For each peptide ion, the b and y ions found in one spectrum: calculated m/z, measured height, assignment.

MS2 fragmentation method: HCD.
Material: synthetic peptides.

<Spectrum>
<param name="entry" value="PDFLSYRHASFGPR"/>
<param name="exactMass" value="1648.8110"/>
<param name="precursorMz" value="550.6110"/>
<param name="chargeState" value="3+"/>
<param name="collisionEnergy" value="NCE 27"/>
<peaks>
<peak peak_mz="719.37" height="999" ion="y12 2+"/>
<peak peak_mz="776.89" height="999" ion="y13 2+"/>
<peak peak_mz="589.30" height="619" ion="y10 2+"/>
<peak peak_mz="645.84" height="450" ion="y11 2+"/>
<peak peak_mz="213.09" height="360" ion="b2"/>
<peak peak_mz="360.16" height="170" ion="b3"/>
<peak peak_mz="545.78" height="120" ion="y9 2+"/>
<peak peak_mz="544.27" height="90" ion="b9 2+"/>
<peak peak_mz="563.29" height="90" ion="y5"/>
<peak peak_mz="508.75" height="50" ion="b8 2+"/>
<peak peak_mz="634.33" height="50" ion="y6"/>
<peak peak_mz="440.22" height="30" ion="b7 2+"/>
<peak peak_mz="464.25" height="30" ion="y8 2+"/>
<peak peak_mz="473.24" height="30" ion="b4"/>
<peak peak_mz="476.26" height="30" ion="y4"/>
<peak peak_mz="771.39" height="30" ion="y7"/>
<peak peak_mz="329.19" height="20" ion="y3"/>
<peak peak_mz="386.20" height="20" ion="y7 2+"/>
<peak peak_mz="587.79" height="20" ion="b10 2+"/>
<peak peak_mz="175.12" height="10" ion="y1"/>
<peak peak_mz="689.83" height="10" ion="b12 2+"/>
</peaks>
</Spectrum>

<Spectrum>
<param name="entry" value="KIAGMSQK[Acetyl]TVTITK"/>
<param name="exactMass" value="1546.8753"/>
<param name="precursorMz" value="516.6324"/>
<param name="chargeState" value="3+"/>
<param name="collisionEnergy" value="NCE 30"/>
<peaks>
<peak peak_mz="662.41" height="999" ion="y6"/>
<peak peak_mz="462.29" height="440" ion="y4"/>
<peak peak_mz="561.36" height="410" ion="y5"/>
<peak peak_mz="832.51" height="410" ion="y7"/>
<peak peak_mz="248.16" height="320" ion="y2"/>
<peak peak_mz="501.29" height="320" ion="b5"/>
<peak peak_mz="588.32" height="230" ion="b6"/>
<peak peak_mz="716.38" height="210" ion="b7"/>
<peak peak_mz="147.11" height="200" ion="y1"/>
<peak peak_mz="443.74" height="130" ion="b8 2+"/>
<peak peak_mz="361.24" height="120" ion="y3"/>
<peak peak_mz="416.76" height="110" ion="y7 2+"/>
<peak peak_mz="370.24" height="90" ion="b4"/>
<peak peak_mz="313.22" height="60" ion="b3"/>
<peak peak_mz="242.19" height="50" ion="b2"/>
<peak peak_mz="524.31" height="50" ion="y9 2+"/>
<peak peak_mz="886.48" height="50" ion="b8"/>
<peak peak_mz="480.79" height="40" ion="y8 2+"/>
<peak peak_mz="494.27" height="40" ion="b9 2+"/>
<peak peak_mz="701.39" height="30" ion="b13 2+"/>
<peak peak_mz="1047.60" height="30" ion="y9"/>
<peak peak_mz="960.57" height="20" ion="y8"/>
<peak peak_mz="987.53" height="20" ion="b9"/>
<peak peak_mz="294.66" height="10" ion="b6 2+"/>
<peak peak_mz="331.71" height="10" ion="y6 2+"/>
<peak peak_mz="653.86" height="10" ion="y12 2+"/>
</peaks>
</Spectrum>

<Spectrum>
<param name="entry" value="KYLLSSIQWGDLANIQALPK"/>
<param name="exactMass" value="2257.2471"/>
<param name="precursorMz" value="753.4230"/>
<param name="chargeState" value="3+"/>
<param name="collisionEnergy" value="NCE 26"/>
<peaks>
<peak peak_mz="244.17" height="999" ion="y2"/>
<peak peak_mz="854.51" height="905" ion="y8"/>
<peak peak_mz="783.47" height="811" ion="y7"/>
<peak peak_mz="933.54" height="735" ion="b8"/>
<peak peak_mz="1139.64" height="415" ion="y11"/>
<peak peak_mz="646.34" height="396" ion="b11 2+"/>
<peak peak_mz="805.48" height="396" ion="b7"/>
<peak peak_mz="556.35" height="377" ion="y5"/>
<peak peak_mz="1291.67" height="320" ion="b11"/>
<peak peak_mz="669.43" height="302" ion="y6"/>
<peak peak_mz="951.51" height="283" ion="b17 2+"/>
<peak peak_mz="1082.62" height="264" ion="y10"/>
<peak peak_mz="692.40" height="245" ion="b6"/>
<peak peak_mz="518.33" height="207" ion="b4"/>
<peak peak_mz="967.59" height="207" ion="y9"/>
<peak peak_mz="1325.72" height="207" ion="y12"/>
<peak peak_mz="357.25" height="170" ion="y3"/>
<peak peak_mz="428.29" height="170" ion="y4"/>
<peak peak_mz="851.96" height="170" ion="b15 2+"/>
<peak peak_mz="663.36" height="151" ion="y12 2+"/>
<peak peak_mz="795.42" height="151" ion="b14 2+"/>
<peak peak_mz="405.25" height="132" ion="b3"/>
<peak peak_mz="702.88" height="132" ion="b12 2+"/>
<peak peak_mz="727.39" height="132" ion="y13 2+"/>
<peak peak_mz="147.11" height="113" ion="y1"/>
<peak peak_mz="560.31" height="113" ion="b9 2+"/>
<peak peak_mz="1119.62" height="113" ion="b9"/>
<peak peak_mz="738.40" height="94" ion="b13 2+"/>
<peak peak_mz="484.30" height="75" ion="y9 2+"/>
<peak peak_mz="588.82" height="75" ion="b10 2+"/>
<peak peak_mz="605.37" height="75" ion="b5"/>
<peak peak_mz="1404.75" height="75" ion="b12"/>
<peak peak_mz="1065.58" height="57" ion="y19 2+"/>
<peak peak_mz="292.17" height="38" ion="b2"/>
<peak peak_mz="392.24" height="19" ion="y7 2+"/>
<peak peak_mz="427.76" height="19" ion="y8 2+"/>
<peak peak_mz="467.27" height="19" ion="b8 2+"/>
<peak peak_mz="1475.79" height="19" ion="b13"/>
</peaks>
</Spectrum>

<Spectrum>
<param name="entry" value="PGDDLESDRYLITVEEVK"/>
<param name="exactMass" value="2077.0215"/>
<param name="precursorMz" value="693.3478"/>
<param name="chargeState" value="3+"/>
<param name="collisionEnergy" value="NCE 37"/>
<peaks>
<peak peak_mz="147.11" height="999" ion="y1"/>
<peak peak_mz="246.18" height="789" ion="y2"/>
<peak peak_mz="631.29" height="749" ion="b11 2+"/>
<peak peak_mz="385.14" height="739" ion="b4"/>
<peak peak_mz="270.11" height="450" ion="b3"/>
<peak peak_mz="990.99" height="450" ion="y17 2+"/>
<peak peak_mz="574.75" height="430" ion="b10 2+"/>
<peak peak_mz="155.08" height="340" ion="b2"/>
<peak peak_mz="738.35" height="300" ion="b13 2+"/>
<peak peak_mz="504.27" height="280" ion="y4"/>
<peak peak_mz="847.45" height="280" ion="y14 2+"/>
<peak peak_mz="687.83" height="250" ion="b12 2+"/>
<peak peak_mz="1261.57" height="250" ion="b11"/>
<peak peak_mz="493.21" height="200" ion="b9 2+"/>
<peak peak_mz="704.38" height="190" ion="y6"/>
<peak peak_mz="904.97" height="180" ion="y15 2+"/>
<peak peak_mz="375.22" height="120" ion="y3"/>
<peak peak_mz="1374.65" height="120" ion="b12"/>
<peak peak_mz="498.22" height="100" ion="b5"/>
<peak peak_mz="1148.49" height="100" ion="b10"/>
<peak peak_mz="603.33" height="60" ion="y5"/>
<peak peak_mz="726.39" height="60" ion="y12 2+"/>
<peak peak_mz="817.47" height="60" ion="y7"/>
<peak peak_mz="962.48" height="60" ion="y16 2+"/>
<peak peak_mz="627.26" height="50" ion="b6"/>
<peak peak_mz="790.91" height="50" ion="y13 2+"/>
<peak peak_mz="1475.70" height="50" ion="b13"/>
<peak peak_mz="625.36" height="40" ion="y10 2+"/>
<peak peak_mz="985.42" height="40" ion="b9"/>
</peaks>
</Spectrum>

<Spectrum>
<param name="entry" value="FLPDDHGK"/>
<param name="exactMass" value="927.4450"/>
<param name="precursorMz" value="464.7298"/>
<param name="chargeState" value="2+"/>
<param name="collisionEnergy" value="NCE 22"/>
<peaks>
<peak peak_mz="668.30" height="999" ion="y6"/>
<peak peak_mz="334.65" height="649" ion="y6 2+"/>
<peak peak_mz="261.16" height="310" ion="b2"/>
<peak peak_mz="391.20" height="30" ion="y7 2+"/>
<peak peak_mz="341.19" height="20" ion="y3"/>
<peak peak_mz="456.22" height="20" ion="y4"/>
<peak peak_mz="571.25" height="20" ion="y5"/>
</peaks>
</Spectrum>

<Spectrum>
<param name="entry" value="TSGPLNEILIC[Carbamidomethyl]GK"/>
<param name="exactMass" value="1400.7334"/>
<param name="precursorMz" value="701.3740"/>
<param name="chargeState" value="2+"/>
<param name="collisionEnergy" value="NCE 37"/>
<peaks>
<peak peak_mz="364.16" height="999" ion="y3"/>
<peak peak_mz="477.25" height="400" ion="y4"/>
<peak peak_mz="590.33" height="360" ion="y5"/>
<peak peak_mz="204.13" height="250" ion="y2"/>
<peak peak_mz="946.50" height="220" ion="y8"/>
<peak peak_mz="703.42" height="210" ion="y6"/>
<peak peak_mz="832.46" height="120" ion="y7"/>
<peak peak_mz="147.11" height="80" ion="y1"/>
<peak peak_mz="1059.59" height="70" ion="y9"/>
<peak peak_mz="189.09" height="50" ion="b2"/>
<peak peak_mz="578.82" height="40" ion="y10 2+"/>
<peak peak_mz="343.16" height="20" ion="b4"/>
<peak peak_mz="456.25" height="20" ion="b5"/>
<peak peak_mz="699.33" height="20" ion="b7"/>
<peak peak_mz="1156.64" height="20" ion="y10"/>
<peak peak_mz="1213.66" height="20" ion="y11"/>
<peak peak_mz="246.11" height="10" ion="b3"/>
<peak peak_mz="812.41" height="10" ion="b8"/>
</peaks>
</Spectrum>

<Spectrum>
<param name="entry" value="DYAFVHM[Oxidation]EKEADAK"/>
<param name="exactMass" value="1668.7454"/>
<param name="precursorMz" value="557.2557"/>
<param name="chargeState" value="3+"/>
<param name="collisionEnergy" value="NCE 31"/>
<peaks>
<peak peak_mz="696.33" height="999" ion="y12 2+"/>
<peak peak_mz="218.15" height="509" ion="y2"/>
<peak peak_mz="660.82" height="509" ion="y11 2+"/>
<peak peak_mz="279.10" height="450" ion="b2"/>
<peak peak_mz="537.75" height="390" ion="y9 2+"/>
<peak peak_mz="587.28" height="270" ion="y10 2+"/>
<peak peak_mz="350.13" height="200" ion="b3"/>
<peak peak_mz="726.81" height="120" ion="b12 2+"/>
<peak peak_mz="147.11" height="100" ion="y1"/>
<peak peak_mz="937.43" height="90" ion="y8"/>
<peak peak_mz="790.39" height="60" ion="y7"/>
<peak peak_mz="404.21" height="50" ion="y4"/>
<peak peak_mz="533.26" height="50" ion="y5"/>
<peak peak_mz="1074.49" height="50" ion="y9"/>
<peak peak_mz="469.22" height="40" ion="y8 2+"/>
<peak peak_mz="497.20" height="40" ion="b4"/>
<peak peak_mz="669.30" height="40" ion="b11 2+"/>
<peak peak_mz="333.18" height="30" ion="y3"/>
<peak peak_mz="633.78" height="20" ion="b10 2+"/>
<peak peak_mz="777.87" height="20" ion="y13 2+"/>
</peaks>
</Spectrum>

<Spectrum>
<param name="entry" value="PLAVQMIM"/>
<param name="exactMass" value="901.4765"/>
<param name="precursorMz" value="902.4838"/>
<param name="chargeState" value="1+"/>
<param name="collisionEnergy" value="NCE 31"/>
<peaks>
<peak peak_mz="282.18" height="999" ion="b3"/>
<peak peak_mz="640.35" height="579" ion="b6"/>
<peak peak_mz="509.31" height="509" ion="b5"/>
<peak peak_mz="381.25" height="490" ion="b4"/>
<peak peak_mz="211.14" height="310" ion="b2"/>
<peak peak_mz="753.43" height="130" ion="b7"/>
<peak peak_mz="263.14" height="60" ion="y2"/>
<peak peak_mz="522.24" height="50" ion="y4"/>
<peak peak_mz="394.18" height="30" ion="y3"/>
<peak peak_mz="150.06" height="20" ion="y1"/>
</peaks>
</Spectrum>

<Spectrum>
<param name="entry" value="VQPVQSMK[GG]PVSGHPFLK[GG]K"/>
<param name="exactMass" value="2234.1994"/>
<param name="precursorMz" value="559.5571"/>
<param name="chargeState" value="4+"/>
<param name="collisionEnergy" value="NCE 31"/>
<peaks>
<peak peak_mz="670.03" height="999" ion="y16 3+"/>
<peak peak_mz="612.35" height="919" ion="y10 2+"/>
<peak peak_mz="228.13" height="809" ion="b2"/>
<peak peak_mz="746.46" height="589" ion="y5"/>
<peak peak_mz="842.45" height="410" ion="y13 2+"/>
<peak peak_mz="325.19" height="340" ion="b3"/>
<peak peak_mz="733.42" height="320" ion="y11 2+"/>
<peak peak_mz="1223.69" height="240" ion="y10"/>
<peak peak_mz="906.48" height="220" ion="y14 2+"/>
<peak peak_mz="373.73" height="160" ion="y5 2+"/>
<peak peak_mz="514.29" height="150" ion="y8 2+"/>
<peak peak_mz="147.11" height="110" ion="y1"/>
<peak peak_mz="389.25" height="110" ion="y2"/>
<peak peak_mz="1027.57" height="110" ion="y8"/>
<peak peak_mz="604.66" height="80" ion="y14 3+"/>
<peak peak_mz="408.57" height="70" ion="y10 3+"/>
<peak peak_mz="637.68" height="70" ion="y15 3+"/>
<peak peak_mz="798.94" height="70" ion="y12 2+"/>
<peak peak_mz="956.02" height="70" ion="y15 2+"/>
<peak peak_mz="502.33" height="60" ion="y3"/>
<peak peak_mz="940.54" height="60" ion="y7"/>
<peak peak_mz="563.82" height="50" ion="y9 2+"/>
<peak peak_mz="442.26" height="40" ion="y6 2+"/>
<peak peak_mz="649.40" height="40" ion="y4"/>
<peak peak_mz="489.28" height="30" ion="y11 3+"/>
<peak peak_mz="883.51" height="30" ion="y6"/>
<peak peak_mz="1126.64" height="30" ion="y9"/>
</peaks>
</Spectrum>

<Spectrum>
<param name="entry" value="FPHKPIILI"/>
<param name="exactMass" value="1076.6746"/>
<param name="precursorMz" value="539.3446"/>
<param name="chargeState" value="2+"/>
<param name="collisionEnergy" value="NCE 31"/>
<peaks>
<peak peak_mz="245.19" height="999" ion="y2"/>
<peak peak_mz="833.50" height="989" ion="b7"/>
<peak peak_mz="417.26" height="769" ion="b7 2+"/>
<peak peak_mz="720.42" height="460" ion="b6"/>
<peak peak_mz="465.81" height="430" ion="y8 2+"/>
<peak peak_mz="473.80" height="430" ion="b8 2+"/>
<peak peak_mz="245.13" height="350" ion="b2"/>
<peak peak_mz="132.10" height="340" ion="y1"/>
<peak peak_mz="382.19" height="270" ion="b3"/>
<peak peak_mz="360.71" height="190" ion="b6 2+"/>
<peak peak_mz="568.41" height="170" ion="y5"/>
<peak peak_mz="510.28" height="160" ion="b4"/>
<peak peak_mz="696.50" height="160" ion="y6"/>
<peak peak_mz="946.59" height="160" ion="b8"/>
<peak peak_mz="930.61" height="70" ion="y8"/>
<peak peak_mz="607.34" height="30" ion="b5"/>
<peak peak_mz="304.17" height="20" ion="b5 2+"/>
<peak peak_mz="358.27" height="20" ion="y3"/>
</peaks>
</Spectrum>